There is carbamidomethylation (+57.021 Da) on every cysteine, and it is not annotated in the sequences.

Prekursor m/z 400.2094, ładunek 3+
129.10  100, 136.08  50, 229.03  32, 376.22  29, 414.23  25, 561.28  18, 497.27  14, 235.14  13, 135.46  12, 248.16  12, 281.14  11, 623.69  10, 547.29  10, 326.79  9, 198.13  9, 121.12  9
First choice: KEGVM[Oxidation]YVGAKT
Certainty: 90%
Modifications: oxidation on M5
Mass error: +0.0 ppm
Explained intensity: 40%
Organism: Homo sapiens
Observed mass: 1197.606 Da
Residues the ladder does not order: K1-V4, Y6-V7, G8-A9, K10-T11
Ion assignments: 248.16 = y2, 376.22 = y4, 414.23 = b4, 561.28 = b5, 281.14 = b5²⁺, 136.08 = imm. Y

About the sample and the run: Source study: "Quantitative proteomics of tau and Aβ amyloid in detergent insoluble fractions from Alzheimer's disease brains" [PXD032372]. The sample comes from Homo sapiens. The digest was prepared with Lys-N. Instrument = Orbitrap Eclipse; fragmentation = HCD.